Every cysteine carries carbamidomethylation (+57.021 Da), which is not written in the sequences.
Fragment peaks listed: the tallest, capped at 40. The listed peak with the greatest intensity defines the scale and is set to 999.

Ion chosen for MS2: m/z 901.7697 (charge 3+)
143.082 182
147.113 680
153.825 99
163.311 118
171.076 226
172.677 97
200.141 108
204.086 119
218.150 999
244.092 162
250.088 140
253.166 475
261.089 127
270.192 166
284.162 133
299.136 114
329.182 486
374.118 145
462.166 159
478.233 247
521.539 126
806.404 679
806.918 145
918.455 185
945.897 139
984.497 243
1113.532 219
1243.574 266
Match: LRQLEEERNSLQDQLDEEMEAK
P(correct): 90%
Chemical formula: C110H183N33O44S
Monoisotopic mass: 2702.2817 Da
Precursor error: +2.0 ppm
Bond coverage: 6 of 21
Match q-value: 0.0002
Protein: Myosin-11 (MYH11, P35749)
Residues: 1338-1359
Protein's organism: Homo sapiens
Neutral mass: 2702.287 Da
Residues the ladder does not order: L1-R2, Q3-D13, Q14-D16, M19-E20
Assignments: 218.150 [y2+]; 147.113 [y1+]; 806.404 [b13++]; 329.182 [y3-H2O+]; 253.166 [b2-NH3+]; 1243.574 [b20++]; 478.233 [y4+]; 984.497 [b16++]; 1113.532 [b18++]; 270.192 [b2+]; 244.092 [int. QD]; 374.118 [int. DEE]; 261.089 [int. EM]; 200.141 [y2-H2O+]

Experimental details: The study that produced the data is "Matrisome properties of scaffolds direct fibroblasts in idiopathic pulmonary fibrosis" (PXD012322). This sample is of Homo sapiens origin. The study compares decellularized lung scaffolds from healthy donors and idiopathic pulmonary fibrosis (IPF) patients for biomechanics and matrisome composition. Healthy primary lung fibroblasts were repopulated onto both scaffold types in heavy SILAC medium and followed for up to 9 days, so newly made (heavy) proteins could be told apart from preexisting scaffold (light) proteins. Lyophilized scaffold slices homogenized in 8 M urea, reduced, alkylated, trypsin digested, desalted on C18 or SOLA-SPE; 1 µg peptides on 25 cm EASY-spray column, EASY-nLC 1000, 60 min gradient, Q Exactive Plus top-15 DDA. Recorded for this sample: clinical group: healthy. Digestion was done with trypsin. Precursors were fragmented using HCD.